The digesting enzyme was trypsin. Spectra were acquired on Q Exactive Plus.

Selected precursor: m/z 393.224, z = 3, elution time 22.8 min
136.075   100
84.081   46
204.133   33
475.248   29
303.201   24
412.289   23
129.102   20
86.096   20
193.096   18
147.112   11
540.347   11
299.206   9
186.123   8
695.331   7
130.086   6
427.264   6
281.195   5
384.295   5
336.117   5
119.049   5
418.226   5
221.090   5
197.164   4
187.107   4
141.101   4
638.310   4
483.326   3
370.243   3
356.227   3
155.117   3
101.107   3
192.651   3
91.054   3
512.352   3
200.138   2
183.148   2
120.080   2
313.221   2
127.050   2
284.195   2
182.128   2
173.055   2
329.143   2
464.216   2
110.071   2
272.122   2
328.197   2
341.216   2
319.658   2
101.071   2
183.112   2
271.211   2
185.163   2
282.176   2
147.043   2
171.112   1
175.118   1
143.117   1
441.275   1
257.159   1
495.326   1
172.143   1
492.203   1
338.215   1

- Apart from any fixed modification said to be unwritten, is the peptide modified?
  Negative.

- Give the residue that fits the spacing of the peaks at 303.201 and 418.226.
  The gap equals 115.025 and corresponds to aspartate (D), which has a residue mass of 115.027.

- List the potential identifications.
  - KAVIAGYGDVGK, 99%

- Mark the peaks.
  m/z 147.112: y1
m/z 204.133: y2
m/z 303.201: y3
m/z 418.226: y4
m/z 475.248: y5
m/z 638.310: y6
m/z 319.658: y6++
m/z 695.331: y7
m/z 200.138: b2
m/z 299.206: b3
m/z 412.289: b4
m/z 483.326: b5
m/z 540.347: b6
m/z 129.102: y1-H2O
m/z 130.086: y1-NH3
m/z 186.123: y2-H2O
m/z 187.107: y2-NH3
m/z 182.128: b2-H2O
m/z 183.112: b2-NH3
m/z 281.195: b3-H2O
m/z 282.176: b3-NH3
m/z 141.101: b3-H2O++
m/z 101.107: a1
m/z 172.143: a2
m/z 271.211: a3
m/z 384.295: a4
m/z 512.352: a6
m/z 143.117: int(AV-CO)
m/z 171.112: int(AV)
m/z 173.055: int(GD)
m/z 193.096: int(GY-CO)
m/z 221.090: int(GY)
m/z 272.122: int(GDV)
m/z 284.195: int(AVI)
m/z 329.143: int(GDVG)
m/z 336.117: int(YGD)
m/z 341.216: int(VIAG)
m/z 84.081: immonium K-NH3
m/z 86.096: immonium L/I
m/z 136.075: immonium Y

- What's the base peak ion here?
  At m/z 136.075 the ion is immonium Y, which denotes the immonium ion of tyrosine.

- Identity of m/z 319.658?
  The ion y6++ gives the peak at m/z 319.658; it corresponds to the last 6 residues (YGDVGK), charge 2+.

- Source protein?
  Adenosylhomocysteinase (PHATRDRAFT_18319, B7FT14), residues 262 to 273.

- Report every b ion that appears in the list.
  b2, b3, b4, b5 and b6.